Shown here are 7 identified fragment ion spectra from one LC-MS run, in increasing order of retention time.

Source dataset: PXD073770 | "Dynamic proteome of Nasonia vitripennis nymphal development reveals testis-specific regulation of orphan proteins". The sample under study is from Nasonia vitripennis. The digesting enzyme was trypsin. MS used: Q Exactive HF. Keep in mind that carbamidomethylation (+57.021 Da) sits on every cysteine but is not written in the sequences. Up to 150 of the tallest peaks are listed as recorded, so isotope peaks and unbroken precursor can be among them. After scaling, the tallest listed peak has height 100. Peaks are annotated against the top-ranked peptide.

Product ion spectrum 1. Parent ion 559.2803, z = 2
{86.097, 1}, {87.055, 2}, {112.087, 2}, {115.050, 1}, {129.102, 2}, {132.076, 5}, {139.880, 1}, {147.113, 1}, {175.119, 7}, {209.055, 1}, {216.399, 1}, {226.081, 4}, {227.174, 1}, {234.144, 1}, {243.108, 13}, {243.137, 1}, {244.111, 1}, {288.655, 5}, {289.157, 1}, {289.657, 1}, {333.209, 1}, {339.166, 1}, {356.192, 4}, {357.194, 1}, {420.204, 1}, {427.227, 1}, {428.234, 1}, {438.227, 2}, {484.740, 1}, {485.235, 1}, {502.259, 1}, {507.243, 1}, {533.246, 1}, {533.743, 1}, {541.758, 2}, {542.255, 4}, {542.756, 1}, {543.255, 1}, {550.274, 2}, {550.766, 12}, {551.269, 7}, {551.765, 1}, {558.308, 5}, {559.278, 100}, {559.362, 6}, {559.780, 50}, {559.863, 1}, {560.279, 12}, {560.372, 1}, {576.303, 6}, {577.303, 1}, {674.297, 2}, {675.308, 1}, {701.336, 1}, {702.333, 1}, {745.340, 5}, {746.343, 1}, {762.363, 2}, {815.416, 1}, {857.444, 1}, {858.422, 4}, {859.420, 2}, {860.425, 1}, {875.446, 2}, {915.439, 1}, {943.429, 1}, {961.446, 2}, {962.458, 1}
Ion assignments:
| m/z | ion |
|---|---|
| 559.278 | prec++ |
| 559.780 | prec++ iso1 |
| 243.108 | b2+ |
| 560.279 | prec++ iso2 |
| 550.766 | prec-NH3++ |
| 175.119 | y1+ |
| 551.269 | prec-NH3++ iso1 |
| 576.303 | y4+ |
| 745.340 | y6-NH3+ |
| 288.655 | y4++ |
| 356.192 | b3+ |
| 858.422 | y7-NH3+ |
| 226.081 | b2-NH3+ |
| 542.255 | b5+ |
| 674.297 | y5-NH3+ |
| 87.055 | a1+ |
| 762.363 | y6+ |
| 112.087 | Imm-R-NH3 |
| 875.446 | y7+ |
| 438.227 | y7++ |
| 550.274 | prec-H2O++ |
| 859.420 | y7-NH3+ iso1 |
| 746.343 | y6-NH3+ iso1 |
| 551.765 | prec-NH3++ iso2 |
| 86.097 | Imm-L/I |
| 339.166 | b3-NH3+ |
| 577.303 | y4+ iso1 |
| 543.255 | b5+ iso1 |
| 289.157 | y4++ iso1 |
| 428.234 | y3-NH3+ |
| 502.259 | y8++ |
| 244.111 | b2+ iso1 |
| 357.194 | b3+ iso1 |
| 857.444 | y7-H2O+ |
| 943.429 | b8+ |
| 427.227 | b4+ |
| 915.439 | a8+ |
| 289.657 | y4++ iso2 |
| 860.425 | y7-NH3+ iso2 |
Peptide call: NQLADMNRR (confidence 0.99)
Backbone bonds with an ion: 6 of 8

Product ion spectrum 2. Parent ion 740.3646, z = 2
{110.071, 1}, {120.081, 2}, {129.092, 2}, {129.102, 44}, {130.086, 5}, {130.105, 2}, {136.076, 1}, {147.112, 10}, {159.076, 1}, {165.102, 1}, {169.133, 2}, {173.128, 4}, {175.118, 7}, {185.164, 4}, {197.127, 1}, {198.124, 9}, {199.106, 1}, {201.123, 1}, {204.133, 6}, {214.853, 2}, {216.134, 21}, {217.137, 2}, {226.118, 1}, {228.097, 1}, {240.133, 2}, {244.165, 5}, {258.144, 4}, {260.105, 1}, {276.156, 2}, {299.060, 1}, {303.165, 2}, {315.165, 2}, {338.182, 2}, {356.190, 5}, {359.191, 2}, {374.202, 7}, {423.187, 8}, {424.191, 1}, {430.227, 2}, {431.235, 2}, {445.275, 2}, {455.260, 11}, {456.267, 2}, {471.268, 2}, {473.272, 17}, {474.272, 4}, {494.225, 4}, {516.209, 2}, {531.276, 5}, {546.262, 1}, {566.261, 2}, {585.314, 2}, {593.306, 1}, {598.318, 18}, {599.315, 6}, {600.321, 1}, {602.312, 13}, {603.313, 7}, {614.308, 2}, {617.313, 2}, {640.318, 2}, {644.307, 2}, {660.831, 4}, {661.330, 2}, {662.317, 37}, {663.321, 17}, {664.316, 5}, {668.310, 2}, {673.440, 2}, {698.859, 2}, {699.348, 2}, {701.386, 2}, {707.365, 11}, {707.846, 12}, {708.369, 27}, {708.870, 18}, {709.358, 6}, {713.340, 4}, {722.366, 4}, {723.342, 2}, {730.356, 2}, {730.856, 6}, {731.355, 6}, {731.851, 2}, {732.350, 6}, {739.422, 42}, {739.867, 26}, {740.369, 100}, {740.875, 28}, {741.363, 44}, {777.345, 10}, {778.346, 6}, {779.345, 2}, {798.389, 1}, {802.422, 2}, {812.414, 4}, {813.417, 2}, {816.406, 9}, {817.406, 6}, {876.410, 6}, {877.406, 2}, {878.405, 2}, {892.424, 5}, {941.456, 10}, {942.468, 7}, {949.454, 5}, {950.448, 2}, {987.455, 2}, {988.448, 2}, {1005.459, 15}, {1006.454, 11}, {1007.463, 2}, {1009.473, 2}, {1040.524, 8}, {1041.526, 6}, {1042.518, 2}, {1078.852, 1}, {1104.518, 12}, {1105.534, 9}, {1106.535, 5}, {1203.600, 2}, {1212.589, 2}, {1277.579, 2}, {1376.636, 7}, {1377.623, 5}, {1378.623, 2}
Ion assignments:
| m/z | ion |
|---|---|
| 740.369 | prec++ |
| 129.102 | y1-H2O+ |
| 740.875 | prec++ iso1 |
| 708.369 | prec-CH4SO++ |
| 708.870 | prec-CH4SO++ iso1 |
| 147.112 | y1+ |
| 204.133 | y2+ |
| 531.276 | y5+ |
| 949.454 | b8+ |
| 130.086 | y1-NH3+ |
| 173.128 | a2+ |
| 130.105 | y1-H2O+ iso1 |
| 802.422 | b7+ |
| 1212.589 | b11-CH4SO+ |
| 1009.473 | y9+ |
| 315.165 | b3+ |
| 471.268 | b4+ |
| 614.308 | y6-CH4SO+ |
| 136.076 | Imm-Y |
| 201.123 | b2+ |
Peptide call: LSNRPAYM[Oxidation]PTEGK (confidence 0.90)
Backbone bonds with an ion: 7 of 12

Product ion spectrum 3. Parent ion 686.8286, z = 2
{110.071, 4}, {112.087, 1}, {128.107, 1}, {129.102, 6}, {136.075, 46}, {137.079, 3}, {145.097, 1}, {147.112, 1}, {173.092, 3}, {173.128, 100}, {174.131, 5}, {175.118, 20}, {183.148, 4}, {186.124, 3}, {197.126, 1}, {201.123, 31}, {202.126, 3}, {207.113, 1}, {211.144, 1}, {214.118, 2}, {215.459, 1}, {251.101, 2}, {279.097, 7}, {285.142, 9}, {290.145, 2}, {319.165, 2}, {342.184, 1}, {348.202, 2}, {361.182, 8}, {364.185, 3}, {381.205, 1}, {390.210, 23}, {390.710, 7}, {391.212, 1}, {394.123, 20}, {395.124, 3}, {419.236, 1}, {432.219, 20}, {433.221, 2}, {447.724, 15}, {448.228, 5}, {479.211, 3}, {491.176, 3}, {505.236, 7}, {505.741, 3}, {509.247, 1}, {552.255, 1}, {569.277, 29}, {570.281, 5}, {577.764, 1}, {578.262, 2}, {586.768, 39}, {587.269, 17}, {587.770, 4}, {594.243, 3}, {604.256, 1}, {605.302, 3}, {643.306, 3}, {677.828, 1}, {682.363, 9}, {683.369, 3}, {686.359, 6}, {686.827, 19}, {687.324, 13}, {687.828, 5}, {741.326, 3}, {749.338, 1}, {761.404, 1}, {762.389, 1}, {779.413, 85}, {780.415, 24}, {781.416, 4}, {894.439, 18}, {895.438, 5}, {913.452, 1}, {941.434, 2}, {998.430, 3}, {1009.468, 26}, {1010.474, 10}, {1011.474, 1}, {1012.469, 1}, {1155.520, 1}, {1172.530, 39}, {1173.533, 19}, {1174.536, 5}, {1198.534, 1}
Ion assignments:
| m/z | ion |
|---|---|
| 173.128 | a2+ |
| 779.413 | y7+ |
| 136.075 | Imm-Y |
| 586.768 | y10++ |
| 1172.530 | y10+ |
| 201.123 | b2+ |
| 569.277 | y5+ |
| 1009.468 | y9+ |
| 780.415 | y7+ iso1 |
| 390.210 | y7++ |
| 175.118 | y1+ |
| 394.123 | int YDD |
| 432.219 | y4+ |
| 1173.533 | y10+ iso1 |
| 686.827 | prec++ |
| 894.439 | y8+ |
| 587.269 | y10++ iso1 |
| 447.724 | y8++ |
| 687.324 | prec++ iso1 |
| 1010.474 | y9+ iso1 |
| 682.363 | y6+ |
| 361.182 | y3+ |
| 279.097 | int YD |
| 390.710 | y7++ iso1 |
| 505.236 | y9++ |
| 1174.536 | y10+ iso2 |
| 570.281 | y5+ iso1 |
| 448.228 | y8++ iso1 |
| 895.438 | y8+ iso1 |
| 687.828 | prec++ iso2 |
| 174.131 | a2+ iso1 |
| 587.770 | y10++ iso2 |
| 781.416 | y7+ iso2 |
| 110.071 | Imm-H |
| 183.148 | int PI-CO |
| 594.243 | b5+ |
| 364.185 | b3+ |
| 605.302 | int PIHAAD |
| 137.079 | Imm-Y iso1 |
| 395.124 | int YDD iso1 |
| 643.306 | y11++ |
| 202.126 | b2+ iso1 |
| 505.741 | y9++ iso1 |
| 683.369 | y6+ iso1 |
| 479.211 | b4+ |
| 491.176 | int YDDP |
| 251.101 | int YD-CO |
| 348.202 | int PIH |
| 290.145 | y2+ |
| 433.221 | y4+ iso1 |
| 941.434 | b8+ |
| 578.262 | y10-H2O++ iso1 |
| 1011.474 | y9+ iso2 |
| 577.764 | y10-H2O++ |
| 1012.469 | y9+ iso3 |
| 1198.534 | b11+ |
| 762.389 | y7-NH3+ |
| 112.087 | Imm-R-NH3 |
| 761.404 | y7-H2O+ |
| 211.144 | int PI |
| 391.212 | y7++ iso2 |
| 381.205 | y7-H2O++ |
| 419.236 | int PIHA |
| 552.255 | y5-NH3+ |
Peptide call: SIYDDPIHAADR (confidence 0.99)
Backbone bonds with an ion: 11 of 11

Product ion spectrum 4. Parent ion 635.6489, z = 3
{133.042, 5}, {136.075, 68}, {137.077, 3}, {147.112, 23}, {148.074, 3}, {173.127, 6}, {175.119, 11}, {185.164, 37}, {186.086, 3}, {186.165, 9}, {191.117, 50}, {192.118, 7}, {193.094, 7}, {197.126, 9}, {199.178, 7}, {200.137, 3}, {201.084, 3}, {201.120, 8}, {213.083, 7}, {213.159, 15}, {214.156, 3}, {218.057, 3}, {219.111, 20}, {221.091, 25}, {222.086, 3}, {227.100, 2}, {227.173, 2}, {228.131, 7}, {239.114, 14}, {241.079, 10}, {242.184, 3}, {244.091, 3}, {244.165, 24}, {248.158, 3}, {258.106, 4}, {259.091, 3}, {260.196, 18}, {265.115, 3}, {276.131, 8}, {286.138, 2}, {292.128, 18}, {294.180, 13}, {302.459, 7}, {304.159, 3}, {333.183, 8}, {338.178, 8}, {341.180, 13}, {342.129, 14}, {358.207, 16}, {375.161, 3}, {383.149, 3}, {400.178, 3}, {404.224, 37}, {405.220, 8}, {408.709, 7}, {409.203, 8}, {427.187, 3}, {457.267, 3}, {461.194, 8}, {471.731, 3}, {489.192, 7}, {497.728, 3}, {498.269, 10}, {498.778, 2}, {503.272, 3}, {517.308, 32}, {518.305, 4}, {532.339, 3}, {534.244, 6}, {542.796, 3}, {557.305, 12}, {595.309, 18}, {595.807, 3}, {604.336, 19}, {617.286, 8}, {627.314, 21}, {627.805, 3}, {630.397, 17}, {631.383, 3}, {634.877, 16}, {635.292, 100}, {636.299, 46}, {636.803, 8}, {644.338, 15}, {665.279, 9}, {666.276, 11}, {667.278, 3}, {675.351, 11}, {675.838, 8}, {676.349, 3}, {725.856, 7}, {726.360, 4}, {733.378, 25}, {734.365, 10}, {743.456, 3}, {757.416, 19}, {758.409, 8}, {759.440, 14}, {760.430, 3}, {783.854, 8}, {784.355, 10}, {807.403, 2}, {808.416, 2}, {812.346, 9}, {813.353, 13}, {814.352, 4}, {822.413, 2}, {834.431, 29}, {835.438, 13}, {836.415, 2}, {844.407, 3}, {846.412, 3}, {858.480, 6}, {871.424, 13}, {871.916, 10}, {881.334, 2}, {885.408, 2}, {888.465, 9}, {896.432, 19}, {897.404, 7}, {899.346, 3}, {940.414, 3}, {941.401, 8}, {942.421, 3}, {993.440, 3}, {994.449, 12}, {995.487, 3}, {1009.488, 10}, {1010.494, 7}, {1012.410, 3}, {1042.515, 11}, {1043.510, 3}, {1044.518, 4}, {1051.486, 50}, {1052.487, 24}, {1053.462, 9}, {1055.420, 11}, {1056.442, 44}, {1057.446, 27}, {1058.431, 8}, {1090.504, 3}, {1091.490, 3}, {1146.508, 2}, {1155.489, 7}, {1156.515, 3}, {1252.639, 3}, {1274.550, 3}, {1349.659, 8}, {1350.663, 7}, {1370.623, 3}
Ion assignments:
| m/z | ion |
|---|---|
| 136.075 | Imm-Y |
| 733.378 | y6+ |
| 221.091 | b2+ |
| 147.112 | y1+ |
| 896.432 | b8+ |
| 260.196 | y2+ |
| 292.128 | b3+ |
| 871.424 | y15++ |
| 675.351 | y11++ |
| 1009.488 | b9+ |
| 193.094 | a2+ |
| 1010.494 | b9+ iso1 |
| 242.184 | y2-H2O+ |
| 1252.639 | y10+ |
| 137.077 | Imm-Y iso1 |
| 503.272 | y4+ |
| 807.403 | y13++ |
Peptide call: YGAYTPDKIYTEQDIK (confidence 0.99)
Backbone bonds with an ion: 11 of 15

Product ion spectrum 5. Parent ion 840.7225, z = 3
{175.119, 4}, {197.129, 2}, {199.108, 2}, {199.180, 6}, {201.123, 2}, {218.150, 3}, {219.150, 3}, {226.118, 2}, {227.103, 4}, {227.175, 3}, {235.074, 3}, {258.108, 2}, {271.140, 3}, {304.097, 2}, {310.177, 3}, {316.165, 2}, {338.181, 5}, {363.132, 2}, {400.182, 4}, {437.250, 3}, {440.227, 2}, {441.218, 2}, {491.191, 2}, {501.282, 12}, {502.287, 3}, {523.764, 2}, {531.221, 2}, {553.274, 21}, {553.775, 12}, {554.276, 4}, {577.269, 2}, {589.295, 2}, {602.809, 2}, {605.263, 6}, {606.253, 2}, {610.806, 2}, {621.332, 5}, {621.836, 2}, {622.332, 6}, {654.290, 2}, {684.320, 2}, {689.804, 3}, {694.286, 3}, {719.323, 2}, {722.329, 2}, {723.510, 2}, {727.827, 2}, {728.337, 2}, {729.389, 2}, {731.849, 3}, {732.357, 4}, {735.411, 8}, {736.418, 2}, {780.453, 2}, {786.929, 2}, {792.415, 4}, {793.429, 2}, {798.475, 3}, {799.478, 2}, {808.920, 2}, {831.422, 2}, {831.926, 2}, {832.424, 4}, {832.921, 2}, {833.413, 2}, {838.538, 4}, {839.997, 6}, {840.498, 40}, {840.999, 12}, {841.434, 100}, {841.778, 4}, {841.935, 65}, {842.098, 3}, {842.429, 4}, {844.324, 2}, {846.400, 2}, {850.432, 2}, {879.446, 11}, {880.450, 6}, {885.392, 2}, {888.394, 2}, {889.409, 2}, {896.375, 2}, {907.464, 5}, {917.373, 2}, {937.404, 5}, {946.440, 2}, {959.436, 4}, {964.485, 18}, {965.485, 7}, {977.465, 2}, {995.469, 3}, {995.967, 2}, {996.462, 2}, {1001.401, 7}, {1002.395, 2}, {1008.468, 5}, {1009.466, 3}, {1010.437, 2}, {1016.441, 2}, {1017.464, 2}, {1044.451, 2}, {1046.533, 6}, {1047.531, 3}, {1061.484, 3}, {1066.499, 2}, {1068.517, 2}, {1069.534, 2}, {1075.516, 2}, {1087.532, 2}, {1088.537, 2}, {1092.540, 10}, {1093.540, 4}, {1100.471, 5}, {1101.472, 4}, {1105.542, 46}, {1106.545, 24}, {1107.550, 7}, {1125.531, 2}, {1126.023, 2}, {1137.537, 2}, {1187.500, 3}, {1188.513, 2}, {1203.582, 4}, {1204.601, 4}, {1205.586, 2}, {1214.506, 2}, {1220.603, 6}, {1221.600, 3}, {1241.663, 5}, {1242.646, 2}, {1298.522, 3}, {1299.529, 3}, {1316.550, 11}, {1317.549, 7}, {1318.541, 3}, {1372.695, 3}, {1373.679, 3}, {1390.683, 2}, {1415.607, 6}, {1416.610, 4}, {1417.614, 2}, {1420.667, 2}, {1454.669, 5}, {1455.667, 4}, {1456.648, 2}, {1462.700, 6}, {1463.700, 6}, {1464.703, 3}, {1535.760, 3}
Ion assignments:
| m/z | ion |
|---|---|
| 1105.542 | y10+ |
| 1106.545 | y10+ iso1 |
| 553.274 | y10++ |
| 553.775 | y10++ iso1 |
| 501.282 | y4+ |
| 1316.550 | b11+ |
| 879.446 | y8+ |
| 1107.550 | y10+ iso2 |
| 1317.549 | b11+ iso1 |
| 605.263 | int PESGPH |
| 880.450 | y8+ iso1 |
| 1415.607 | b12+ |
| 1100.471 | b9+ |
| 937.404 | b8+ |
| 554.276 | y10++ iso2 |
| 792.415 | y7+ |
| 400.182 | b4+ |
| 1204.601 | y11+ |
| 1416.610 | b12+ iso1 |
| 1101.472 | b9+ iso1 |
| 271.140 | b3+ |
| 502.287 | y4+ iso1 |
| 1187.500 | b10+ |
| 694.286 | b6+ |
| 218.150 | y2+ |
| 1318.541 | b11+ iso2 |
| 995.469 | y17++ |
| 1087.532 | y10-H2O+ |
| 1010.437 | b18++ |
| 531.221 | b5+ |
| 602.809 | y11++ |
| 1088.537 | y10-H2O+ iso1 |
| 1188.513 | b10+ iso1 |
| 201.123 | y2-NH3+ |
| 440.227 | y8++ |
| 996.462 | y17++ iso2 |
| 995.967 | y17++ iso1 |
| 1417.614 | b12+ iso2 |
Peptide call: AAQEMYDKYSEVPESGPHPWAK (confidence 0.99)
Backbone bonds with an ion: 13 of 21
Apparently also in the isolation window: IISM[Oxidation]QQGGDLGQVYR/2 at m/z 840.92, with y1+ 175.119, b2+ 227.175, y2+ 338.181, y3+ 437.250, y5+ 622.332, y6+ 735.411, y8+ 907.464, y9+ 964.485, y10+ 1092.540, y11+ 1220.603, y13+ 1454.669

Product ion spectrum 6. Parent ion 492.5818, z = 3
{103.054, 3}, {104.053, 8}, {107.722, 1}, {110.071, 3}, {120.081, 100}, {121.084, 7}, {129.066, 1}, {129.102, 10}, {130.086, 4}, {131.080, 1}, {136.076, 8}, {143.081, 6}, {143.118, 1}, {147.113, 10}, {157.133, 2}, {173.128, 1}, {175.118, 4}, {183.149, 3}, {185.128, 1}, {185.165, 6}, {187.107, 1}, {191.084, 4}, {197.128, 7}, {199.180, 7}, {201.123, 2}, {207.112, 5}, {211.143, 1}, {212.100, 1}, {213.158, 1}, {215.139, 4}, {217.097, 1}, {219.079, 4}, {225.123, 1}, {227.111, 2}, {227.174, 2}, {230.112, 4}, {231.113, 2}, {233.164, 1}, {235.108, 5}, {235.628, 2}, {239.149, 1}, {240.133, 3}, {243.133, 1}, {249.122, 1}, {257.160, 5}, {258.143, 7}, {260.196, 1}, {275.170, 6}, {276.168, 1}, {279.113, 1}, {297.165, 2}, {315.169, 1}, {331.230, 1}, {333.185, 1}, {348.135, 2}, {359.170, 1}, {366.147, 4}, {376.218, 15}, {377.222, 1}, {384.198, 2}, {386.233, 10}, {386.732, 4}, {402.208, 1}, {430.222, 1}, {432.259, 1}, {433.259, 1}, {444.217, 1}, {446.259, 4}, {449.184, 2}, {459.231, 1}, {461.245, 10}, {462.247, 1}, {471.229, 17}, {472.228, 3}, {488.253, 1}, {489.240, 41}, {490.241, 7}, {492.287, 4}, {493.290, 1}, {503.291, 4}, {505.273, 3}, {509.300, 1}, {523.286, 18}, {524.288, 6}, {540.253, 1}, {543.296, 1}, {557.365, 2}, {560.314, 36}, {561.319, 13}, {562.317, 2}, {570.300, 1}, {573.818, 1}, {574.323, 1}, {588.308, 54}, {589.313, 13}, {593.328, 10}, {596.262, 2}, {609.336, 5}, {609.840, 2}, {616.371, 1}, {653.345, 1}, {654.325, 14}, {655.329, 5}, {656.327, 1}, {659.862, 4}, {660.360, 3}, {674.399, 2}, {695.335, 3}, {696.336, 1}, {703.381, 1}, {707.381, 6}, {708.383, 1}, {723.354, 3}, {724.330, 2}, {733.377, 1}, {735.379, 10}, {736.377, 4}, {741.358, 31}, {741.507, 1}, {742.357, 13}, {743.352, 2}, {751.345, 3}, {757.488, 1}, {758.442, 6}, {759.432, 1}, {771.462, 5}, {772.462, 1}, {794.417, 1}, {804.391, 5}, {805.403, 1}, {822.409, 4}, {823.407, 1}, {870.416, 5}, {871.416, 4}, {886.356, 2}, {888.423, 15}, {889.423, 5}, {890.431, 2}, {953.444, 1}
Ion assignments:
| m/z | ion |
|---|---|
| 120.081 | Imm-F |
| 588.308 | b6+ |
| 489.240 | b5+ |
| 560.314 | a6+ |
| 741.358 | y6+ |
| 523.286 | y4+ |
| 471.229 | b5-H2O+ |
| 888.423 | y7+ |
| 376.218 | y3+ |
| 654.325 | y5+ |
| 589.313 | b6+ iso1 |
| 742.357 | y6+ iso1 |
| 561.319 | a6+ iso1 |
| 461.245 | a5+ |
| 147.113 | y1+ |
| 129.102 | y1-H2O+ |
| 735.379 | b7+ |
| 104.053 | Imm-M |
| 490.241 | b5+ iso1 |
| 121.084 | Imm-F iso1 |
| 258.143 | y2-NH3+ |
| 524.288 | y4+ iso1 |
| 275.170 | y2+ |
| 707.381 | a7+ |
| 655.329 | y5+ iso1 |
| 207.112 | int FS-CO |
| 235.108 | int FS |
| 804.391 | b8-H2O+ |
| 870.416 | y7-H2O+ |
| 257.160 | y2-H2O+ |
| 889.423 | y7+ iso1 |
| 130.086 | y1-NH3+ |
| 219.079 | int SM |
| 822.409 | b8+ |
| 366.147 | int FSM |
| 736.377 | b7+ iso1 |
| 191.084 | int SM-CO |
| 871.416 | y7-H2O+ iso1 |
| 230.112 | int TQ |
| 505.273 | y4-H2O+ |
| 723.354 | y6-H2O+ |
| 297.165 | b3-H2O+ |
| 724.330 | y6-NH3+ |
| 890.431 | y7+ iso2 |
| 348.135 | int FSM-H2O |
| 231.113 | int FT-H2O |
| 562.317 | a6+ iso2 |
| 384.198 | b4-H2O+ |
| 462.247 | a5+ iso1 |
| 953.444 | b9+ |
| 187.107 | int SV |
| 217.097 | int FS-H2O |
| 279.113 | int MF |
| 377.222 | y3+ iso1 |
| 823.407 | b8+ iso1 |
| 402.208 | b4+ |
| 794.417 | a8+ |
| 708.383 | a7+ iso1 |
| 570.300 | b6-H2O+ |
| 656.327 | y5+ iso2 |
| 249.122 | int FT |
Peptide call: RTGSSVFSMFTQK (confidence 0.99)
Backbone bonds with an ion: 9 of 12

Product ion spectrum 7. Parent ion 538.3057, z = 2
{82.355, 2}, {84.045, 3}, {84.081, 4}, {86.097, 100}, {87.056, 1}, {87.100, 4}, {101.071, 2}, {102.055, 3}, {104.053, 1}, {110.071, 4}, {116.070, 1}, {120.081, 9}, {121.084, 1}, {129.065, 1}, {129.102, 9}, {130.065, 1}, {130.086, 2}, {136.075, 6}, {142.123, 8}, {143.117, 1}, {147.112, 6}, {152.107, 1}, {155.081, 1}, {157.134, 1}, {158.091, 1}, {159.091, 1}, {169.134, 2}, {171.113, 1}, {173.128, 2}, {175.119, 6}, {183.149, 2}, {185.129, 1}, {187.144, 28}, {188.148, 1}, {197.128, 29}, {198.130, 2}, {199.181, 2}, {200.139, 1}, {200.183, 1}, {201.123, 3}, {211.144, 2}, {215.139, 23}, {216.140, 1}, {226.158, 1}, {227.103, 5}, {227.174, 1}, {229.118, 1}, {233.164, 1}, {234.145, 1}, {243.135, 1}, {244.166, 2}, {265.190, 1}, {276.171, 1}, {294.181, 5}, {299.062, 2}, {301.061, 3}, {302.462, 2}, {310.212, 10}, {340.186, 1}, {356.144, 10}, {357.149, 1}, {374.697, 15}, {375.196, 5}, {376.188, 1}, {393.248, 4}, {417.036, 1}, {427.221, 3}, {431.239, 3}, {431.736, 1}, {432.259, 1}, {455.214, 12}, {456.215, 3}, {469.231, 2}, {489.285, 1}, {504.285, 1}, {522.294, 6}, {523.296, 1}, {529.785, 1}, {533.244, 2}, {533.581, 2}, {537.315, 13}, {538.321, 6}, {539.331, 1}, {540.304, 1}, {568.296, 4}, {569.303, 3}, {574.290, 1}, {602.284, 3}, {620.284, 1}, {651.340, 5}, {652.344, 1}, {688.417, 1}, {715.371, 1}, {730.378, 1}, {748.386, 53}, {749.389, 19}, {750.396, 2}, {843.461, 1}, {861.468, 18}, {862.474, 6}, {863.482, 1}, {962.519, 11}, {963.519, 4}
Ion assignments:
| m/z | ion |
|---|---|
| 86.097 | Imm-L/I |
| 748.386 | y6+ |
| 197.128 | b2-H2O+ |
| 187.144 | a2+ |
| 215.139 | b2+ |
| 749.389 | y6+ iso1 |
| 861.468 | y7+ |
| 374.697 | y6++ |
| 455.214 | int PEEV |
| 962.519 | y8+ |
| 310.212 | b3-H2O+ |
| 356.144 | int PEE |
| 120.081 | Imm-F |
| 129.102 | y1-H2O+ |
| 147.112 | y1+ |
| 522.294 | y4+ |
| 862.474 | y7+ iso1 |
| 227.103 | int PE |
| 294.181 | y2+ |
| 375.196 | y6++ iso1 |
| 651.340 | y5+ |
| 84.081 | Imm-K-NH3 |
| 393.248 | y3+ |
| 87.100 | Imm-L/I iso1 |
| 963.519 | y8+ iso1 |
| 431.239 | y7++ |
| 602.284 | int PEEVF |
| 456.215 | int PEEV iso1 |
| 84.045 | Imm-E-H2O |
| 201.123 | int EV-CO |
| 102.055 | Imm-E |
| 750.396 | y6+ iso2 |
| 130.086 | y1-NH3+ |
| 183.149 | int LP-CO |
| 469.231 | int LPEE |
| 211.144 | int LP |
| 198.130 | b2-H2O+ iso1 |
| 357.149 | int PEE iso1 |
| 188.148 | a2+ iso1 |
| 523.296 | y4+ iso1 |
| 730.378 | y6-H2O+ |
| 652.344 | y5+ iso1 |
| 229.118 | int EV |
| 121.084 | Imm-F iso1 |
| 504.285 | y4-H2O+ |
| 276.171 | y2-H2O+ |
| 843.461 | y7-H2O+ |
| 863.482 | y7+ iso2 |
| 340.186 | int LPE |
| 376.188 | int EVF |
| 216.140 | b2+ iso1 |
Peptide call: ITLPEEVFK (confidence 0.99)
Backbone bonds with an ion: 8 of 8